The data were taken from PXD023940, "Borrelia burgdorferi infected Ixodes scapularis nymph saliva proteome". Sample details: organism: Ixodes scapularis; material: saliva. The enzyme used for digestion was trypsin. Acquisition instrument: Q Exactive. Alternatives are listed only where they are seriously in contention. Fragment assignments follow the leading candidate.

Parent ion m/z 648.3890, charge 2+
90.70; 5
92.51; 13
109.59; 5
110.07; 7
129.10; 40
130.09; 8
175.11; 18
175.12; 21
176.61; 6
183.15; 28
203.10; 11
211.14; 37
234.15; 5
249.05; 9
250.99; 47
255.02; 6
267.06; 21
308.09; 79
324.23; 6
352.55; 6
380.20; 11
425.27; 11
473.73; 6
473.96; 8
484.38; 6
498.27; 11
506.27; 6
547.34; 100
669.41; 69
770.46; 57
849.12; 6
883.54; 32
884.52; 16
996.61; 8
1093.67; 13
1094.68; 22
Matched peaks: 175.12 [y(1)+ +R]; 669.41 [y(6)+]; 770.46 [y(7)+ +T]; 883.54 [y(8)+ +I]; 996.61 [y(9)+ +L]; 1093.67 [y(10)+ +P]; 547.34 [y(10)++]; 203.10 [b(2)+ +TT]; 175.11 [a(2)+]; 183.15 [internal PL-CO]; 211.14 [internal PL]; 324.23 [internal PLI]; 425.27 [internal TPLI]
Peptide: TTPLITPTAKPR
Probability correct: 0.99
Competing matches: none
Modified residues: none
Formula: C58H102N16O17
Error: +2.0 ppm
Backbone bonds with an ion: 6 of 11
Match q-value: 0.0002